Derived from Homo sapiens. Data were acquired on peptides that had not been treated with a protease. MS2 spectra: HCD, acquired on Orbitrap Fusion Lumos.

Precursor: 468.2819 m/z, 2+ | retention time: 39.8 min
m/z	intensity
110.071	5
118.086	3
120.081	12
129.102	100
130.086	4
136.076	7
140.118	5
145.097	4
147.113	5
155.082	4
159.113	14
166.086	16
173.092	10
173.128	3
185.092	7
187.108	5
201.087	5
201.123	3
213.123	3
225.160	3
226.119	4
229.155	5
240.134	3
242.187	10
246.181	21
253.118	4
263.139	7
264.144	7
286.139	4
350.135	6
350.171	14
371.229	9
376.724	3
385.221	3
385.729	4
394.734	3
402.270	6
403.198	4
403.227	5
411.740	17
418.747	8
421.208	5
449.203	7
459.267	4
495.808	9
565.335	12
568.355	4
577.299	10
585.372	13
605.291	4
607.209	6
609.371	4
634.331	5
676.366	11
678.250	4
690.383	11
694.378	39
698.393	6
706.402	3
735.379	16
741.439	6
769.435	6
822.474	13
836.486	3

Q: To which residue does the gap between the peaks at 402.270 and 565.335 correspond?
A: Taking the difference yields 163.065, in agreement with tyrosine (Y), residue mass 163.063.

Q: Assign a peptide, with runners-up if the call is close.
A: LKEYGVKV [confident]

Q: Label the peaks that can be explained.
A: y1 = 118.086, immonium Y = 136.076, b2-NH3 = 225.160, y2-NH3 = 229.155, b2 = 242.187, y2 = 246.181, internal EYG = 350.135, b3 = 371.229, y4 = 402.270, internal KEY-H2O = 403.198, y7-NH3++ = 403.227, y7++ = 411.740, internal KEY = 421.208, internal EYGV = 449.203, y5 = 565.335, y6-H2O = 676.366, b6 = 690.383, y6 = 694.378, y7 = 822.474

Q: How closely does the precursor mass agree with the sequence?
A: The calculated m/z equals 468.2817; accordingly, the error equals +0.5 ppm.

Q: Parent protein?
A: Carbamoyl-phosphate synthase [ammonia], mitochondrial (CPS1, P31327), residues 526 to 533.

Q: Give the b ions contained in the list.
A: b2, b3 and b6.

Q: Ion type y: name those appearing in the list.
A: y1, y2, y4, y5, y6 and y7.